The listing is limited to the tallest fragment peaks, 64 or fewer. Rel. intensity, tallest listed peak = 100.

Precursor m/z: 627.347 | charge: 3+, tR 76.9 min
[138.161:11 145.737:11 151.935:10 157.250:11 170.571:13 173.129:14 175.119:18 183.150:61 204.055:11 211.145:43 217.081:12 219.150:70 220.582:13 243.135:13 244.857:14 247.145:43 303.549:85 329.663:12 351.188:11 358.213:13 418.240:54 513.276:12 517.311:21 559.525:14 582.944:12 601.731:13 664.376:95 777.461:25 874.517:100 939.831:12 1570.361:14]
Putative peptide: FVLEDTTSLPLFVGSVR (prob. 0.90)
Modified residues: none
Cleavages seen: 7 of 16
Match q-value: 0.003
Protein match: Serpin family F member 2 (SERPINF2, A0A9L0TER8)
Species: Equus caballus
Precursor neutral mass: 1879.019 Da
Termini: one end was not made by the enzyme
Order not shown by the fragments: F1-V2, L3-L9, G14-V16
Fragment assignments: 175.119 [y1], 418.240 [y4], 517.311 [y5], 664.376 [y6], 777.461 [y7], 874.517 [y8], 247.145 [b2], 219.150 [a2], 183.150 [int(LP-CO)], 211.145 [int(LP)], 217.081 [int(DT)], 243.135 [int(LE)], 358.213 [int(PLF)]

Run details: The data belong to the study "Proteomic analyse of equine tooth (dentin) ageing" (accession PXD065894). The sample was taken from Equus caballus. Experimental condition: material: dentin. Proteins were proteolysed with trypsin. Instrument used: Q Exactive HF.